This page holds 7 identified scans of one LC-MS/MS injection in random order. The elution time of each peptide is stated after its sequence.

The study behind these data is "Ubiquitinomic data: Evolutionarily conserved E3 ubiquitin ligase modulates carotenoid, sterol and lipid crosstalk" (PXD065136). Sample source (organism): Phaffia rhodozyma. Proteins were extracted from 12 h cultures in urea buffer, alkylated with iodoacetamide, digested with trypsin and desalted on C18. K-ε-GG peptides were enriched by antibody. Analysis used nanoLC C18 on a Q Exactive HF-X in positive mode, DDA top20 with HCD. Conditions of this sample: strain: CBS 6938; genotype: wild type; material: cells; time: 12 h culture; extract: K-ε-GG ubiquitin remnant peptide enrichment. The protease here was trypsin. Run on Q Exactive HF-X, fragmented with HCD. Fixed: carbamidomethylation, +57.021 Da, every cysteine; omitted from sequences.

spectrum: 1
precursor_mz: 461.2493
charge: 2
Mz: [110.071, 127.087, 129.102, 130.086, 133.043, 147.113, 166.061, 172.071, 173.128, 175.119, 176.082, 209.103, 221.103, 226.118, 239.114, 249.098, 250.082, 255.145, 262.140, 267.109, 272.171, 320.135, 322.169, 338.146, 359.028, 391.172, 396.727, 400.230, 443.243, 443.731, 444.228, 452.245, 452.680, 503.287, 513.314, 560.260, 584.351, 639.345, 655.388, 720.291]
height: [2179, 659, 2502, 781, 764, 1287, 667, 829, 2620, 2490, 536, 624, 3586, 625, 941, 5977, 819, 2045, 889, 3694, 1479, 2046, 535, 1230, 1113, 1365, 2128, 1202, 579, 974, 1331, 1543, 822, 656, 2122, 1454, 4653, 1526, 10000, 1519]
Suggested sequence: EHAALQPR (almost certain)
Annotated peaks: 655.39 -> y6; 249.10 -> b2-H2O; 584.35 -> y5; 267.11 -> b2; 175.12 -> y1; 110.07 -> immonium H; 396.73 -> y7(2+); 513.31 -> y4; 320.14 -> b3-H2O; 255.15 -> y2-NH3; 452.25 -> precursor-H2O(2+); 272.17 -> y2; 391.17 -> b4-H2O; 338.15 -> b3; 400.23 -> y3; 239.11 -> a2; 226.12 -> int(QP); 209.10 -> int(HA)
Recorded at 9.9 min

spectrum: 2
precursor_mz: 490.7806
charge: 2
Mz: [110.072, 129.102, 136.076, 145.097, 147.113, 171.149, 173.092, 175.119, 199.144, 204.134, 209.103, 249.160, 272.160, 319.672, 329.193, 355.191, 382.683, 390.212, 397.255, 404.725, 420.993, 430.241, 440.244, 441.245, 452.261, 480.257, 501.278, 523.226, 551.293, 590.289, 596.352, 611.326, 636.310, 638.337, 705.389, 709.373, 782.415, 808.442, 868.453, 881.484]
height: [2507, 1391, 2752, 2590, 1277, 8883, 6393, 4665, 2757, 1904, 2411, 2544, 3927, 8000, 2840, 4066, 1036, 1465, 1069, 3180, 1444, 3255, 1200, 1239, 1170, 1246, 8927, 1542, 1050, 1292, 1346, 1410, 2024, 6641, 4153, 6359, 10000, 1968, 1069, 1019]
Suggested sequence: VVGEAQHIK (almost certain)
Annotated peaks: 782.42 -> y7; 171.15 -> a2; 199.14 -> b2; 110.07 -> immonium H; 129.10 -> y1-H2O; 596.35 -> y5; 147.11 -> y1; 441.25 -> y8(2+); 397.26 -> y3; 881.48 -> y8
Recorded at 11.9 min

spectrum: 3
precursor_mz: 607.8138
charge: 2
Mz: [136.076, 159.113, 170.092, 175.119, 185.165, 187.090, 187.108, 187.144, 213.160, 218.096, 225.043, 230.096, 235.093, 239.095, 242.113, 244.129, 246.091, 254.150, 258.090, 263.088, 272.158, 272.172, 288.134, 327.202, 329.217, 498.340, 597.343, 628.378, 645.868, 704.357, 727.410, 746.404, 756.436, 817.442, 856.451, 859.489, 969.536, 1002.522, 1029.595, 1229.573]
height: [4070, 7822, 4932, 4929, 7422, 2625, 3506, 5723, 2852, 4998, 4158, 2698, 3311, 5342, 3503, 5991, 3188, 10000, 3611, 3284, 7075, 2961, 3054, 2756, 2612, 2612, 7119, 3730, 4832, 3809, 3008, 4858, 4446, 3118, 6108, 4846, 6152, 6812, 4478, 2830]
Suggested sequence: NMLENDILPR (almost certain)
Annotated peaks: 969.54 -> y8; 856.45 -> y7; 218.10 -> a2; 175.12 -> y1; 246.09 -> b2; 727.41 -> y6; 272.17 -> y2; 498.34 -> y4
Probable co-eluting peptide: SVGLIAATLENK [z=2] - 187.11 -> b2; 244.13 -> b3; 746.40 -> y7; 859.49 -> y8; 1029.60 -> y10
Recorded at 77.3 min

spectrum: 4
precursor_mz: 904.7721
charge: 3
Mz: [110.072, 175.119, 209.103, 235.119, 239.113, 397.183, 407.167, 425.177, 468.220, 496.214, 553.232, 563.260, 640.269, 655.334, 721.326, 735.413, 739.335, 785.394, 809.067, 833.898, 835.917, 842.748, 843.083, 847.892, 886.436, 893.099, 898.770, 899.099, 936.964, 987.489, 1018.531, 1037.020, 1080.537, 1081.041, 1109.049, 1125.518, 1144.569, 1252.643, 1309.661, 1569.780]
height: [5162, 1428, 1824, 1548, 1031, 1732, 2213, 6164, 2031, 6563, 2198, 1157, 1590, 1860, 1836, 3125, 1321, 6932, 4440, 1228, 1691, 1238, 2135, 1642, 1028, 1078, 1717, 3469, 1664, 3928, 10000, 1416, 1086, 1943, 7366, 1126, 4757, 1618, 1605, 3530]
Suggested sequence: DATHAGSVTTTTPYGPHPADFLSNVR (almost certain)
Annotated peaks: 1018.53 -> y9; 1109.05 -> y21(2+); 785.39 -> y14(2+); 496.21 -> b5; 425.18 -> b4; 110.07 -> immonium H; 1144.57 -> y22(2+); 809.07 -> y23(3+); 987.49 -> y18(2+); 1569.78 -> y14; 899.10 -> precursor-NH3(3+); 735.41 -> y6; 407.17 -> b4-H2O; 553.23 -> b6; 843.08 -> y24(3+)+i; 468.22 -> a5; 1081.04 -> y20(2+)+i; 655.33 -> y12(2+); 721.33 -> b8-H2O; 209.10 -> int(HA); 397.18 -> a4; 898.77 -> precursor-H2O(3+); 835.92 -> y15(2+); 936.96 -> y17(2+); 847.89 -> b17(2+); 1252.64 -> y11; 1309.66 -> y12; 640.27 -> b7; 235.12 -> int(PH); 175.12 -> y1; 1037.02 -> y19(2+); 739.34 -> b8; 842.75 -> y24(3+); 563.26 -> b12-H2O(2+); 1125.52 -> b12-H2O; 1080.54 -> y20(2+); 239.11 -> int(TH); 886.44 -> y16(2+)
Recorded at 78.2 min

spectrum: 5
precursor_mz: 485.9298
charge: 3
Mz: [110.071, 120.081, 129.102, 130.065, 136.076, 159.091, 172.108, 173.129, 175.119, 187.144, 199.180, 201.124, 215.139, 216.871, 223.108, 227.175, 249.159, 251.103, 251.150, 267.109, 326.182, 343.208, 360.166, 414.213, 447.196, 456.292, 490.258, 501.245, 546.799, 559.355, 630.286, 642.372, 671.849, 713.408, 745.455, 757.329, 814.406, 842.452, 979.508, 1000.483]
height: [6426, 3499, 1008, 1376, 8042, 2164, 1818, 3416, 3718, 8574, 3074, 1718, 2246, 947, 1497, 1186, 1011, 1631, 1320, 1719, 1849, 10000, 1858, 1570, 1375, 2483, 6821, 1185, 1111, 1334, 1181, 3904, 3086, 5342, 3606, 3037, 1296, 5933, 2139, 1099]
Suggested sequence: LSYLHEAWLPAR (almost certain)
Annotated peaks: 343.21 -> y3; 136.08 -> immonium Y; 490.26 -> y8(2+); 110.07 -> immonium H; 842.45 -> y7; 713.41 -> y6; 642.37 -> y5; 175.12 -> y1; 173.13 -> a2; 671.85 -> y11(2+); 456.29 -> y4; 159.09 -> immonium W; 979.51 -> y8; 326.18 -> y3-NH3; 172.11 -> y3(2+); 267.11 -> int(HE); 201.12 -> b2; 251.10 -> int(SY); 414.21 -> int(YLH); 223.11 -> int(SY-CO); 251.15 -> int(LH); 814.41 -> b7; 501.25 -> int(SYLH); 546.80 -> y9(2+); 1000.48 -> b8
Recorded at 79.0 min

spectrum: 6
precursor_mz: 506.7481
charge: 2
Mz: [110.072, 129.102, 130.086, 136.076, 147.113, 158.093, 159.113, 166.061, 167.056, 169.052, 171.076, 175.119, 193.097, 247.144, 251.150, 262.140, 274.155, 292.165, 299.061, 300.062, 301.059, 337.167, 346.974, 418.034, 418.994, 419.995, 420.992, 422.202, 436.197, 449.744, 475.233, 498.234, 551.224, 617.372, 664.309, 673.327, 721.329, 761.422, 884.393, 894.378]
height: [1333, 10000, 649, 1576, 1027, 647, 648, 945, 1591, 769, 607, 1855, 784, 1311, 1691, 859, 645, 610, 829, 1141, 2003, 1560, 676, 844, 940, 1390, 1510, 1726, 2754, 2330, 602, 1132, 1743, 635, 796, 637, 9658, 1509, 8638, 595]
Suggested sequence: KYGIDTCR (almost certain)
Annotated peaks: 721.33 -> y6; 884.39 -> y7; 436.20 -> y3; 175.12 -> y1; 551.22 -> y4; 136.08 -> immonium Y; 498.23 -> precursor-NH3(2+); 664.31 -> y5; 158.09 -> y1-NH3; 274.16 -> b2-H2O; 292.17 -> b2
Recorded at 20.7 min

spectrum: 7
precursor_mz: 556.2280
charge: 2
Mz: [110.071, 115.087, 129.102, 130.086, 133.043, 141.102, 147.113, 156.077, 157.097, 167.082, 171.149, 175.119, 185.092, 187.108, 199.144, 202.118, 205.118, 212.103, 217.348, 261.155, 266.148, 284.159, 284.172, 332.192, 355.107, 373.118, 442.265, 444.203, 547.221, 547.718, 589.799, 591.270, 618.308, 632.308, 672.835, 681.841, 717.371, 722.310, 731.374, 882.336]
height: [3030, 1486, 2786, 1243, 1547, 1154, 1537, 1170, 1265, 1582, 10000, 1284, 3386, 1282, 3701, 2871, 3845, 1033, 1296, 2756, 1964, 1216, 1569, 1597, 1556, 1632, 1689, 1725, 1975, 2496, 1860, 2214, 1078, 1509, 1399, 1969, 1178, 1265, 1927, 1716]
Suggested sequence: QTCMFCHK (almost certain)
Annotated peaks: 110.07 -> immonium H; 202.12 -> a2; 129.10 -> y1-H2O; 547.72 -> precursor-NH3(2+); 591.27 -> y4; 547.22 -> precursor-H2O(2+); 444.20 -> y3; 882.34 -> y6; 373.12 -> b3-NH3; 284.17 -> y2; 133.04 -> immonium C(cam); 147.11 -> y1; 722.31 -> y5; 130.09 -> y1-NH3; 212.10 -> b2-H2O
Recorded at 20.3 min